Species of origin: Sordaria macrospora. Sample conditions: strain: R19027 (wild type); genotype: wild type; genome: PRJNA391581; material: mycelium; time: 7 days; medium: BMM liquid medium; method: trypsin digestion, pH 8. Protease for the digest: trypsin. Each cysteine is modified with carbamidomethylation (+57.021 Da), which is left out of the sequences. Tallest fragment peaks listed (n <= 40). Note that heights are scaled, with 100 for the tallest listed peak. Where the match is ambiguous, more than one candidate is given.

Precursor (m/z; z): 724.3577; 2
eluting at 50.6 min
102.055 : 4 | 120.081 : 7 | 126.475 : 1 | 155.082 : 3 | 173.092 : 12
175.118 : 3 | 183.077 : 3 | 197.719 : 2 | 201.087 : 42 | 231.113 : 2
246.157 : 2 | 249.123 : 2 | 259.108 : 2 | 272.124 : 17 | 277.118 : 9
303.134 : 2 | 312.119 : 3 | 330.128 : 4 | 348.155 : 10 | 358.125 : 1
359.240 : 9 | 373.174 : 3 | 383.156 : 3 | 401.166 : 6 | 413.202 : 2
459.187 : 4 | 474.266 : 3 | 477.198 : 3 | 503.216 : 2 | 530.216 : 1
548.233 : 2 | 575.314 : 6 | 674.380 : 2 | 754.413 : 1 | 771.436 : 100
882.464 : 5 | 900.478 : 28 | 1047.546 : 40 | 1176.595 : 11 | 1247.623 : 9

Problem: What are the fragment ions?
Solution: Imm-E at 102.06, Imm-F at 120.08, a2 at 173.09, y1 at 175.12, b2-H2O at 183.08, b2 at 201.09, y2 at 246.16, internal-EF-CO at 249.12, internal-EF-H2O at 259.11, b3 at 272.12, internal-EF at 277.12, internal-EAE-H2O at 312.12, internal-EAE at 330.13, internal-AEF at 348.16, y3 at 359.24, a4 at 373.17, b4-H2O at 383.16, b4 at 401.17, internal-PVTD at 413.20, y4 at 474.27, internal-EAEF at 477.20, internal-EFEP at 503.22, b5 at 548.23, y5 at 575.31, y6 at 674.38, y7-NH3 at 754.41, y7 at 771.44, y8-H2O at 882.46, y8 at 900.48, y9 at 1047.55, y10 at 1176.60, y11 at 1247.62

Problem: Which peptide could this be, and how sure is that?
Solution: AEAEFEPVTDIAR 0.99

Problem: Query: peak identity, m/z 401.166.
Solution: That peak, m/z 401.166, is b4: the first 4 residues (AEAE), charge 1+.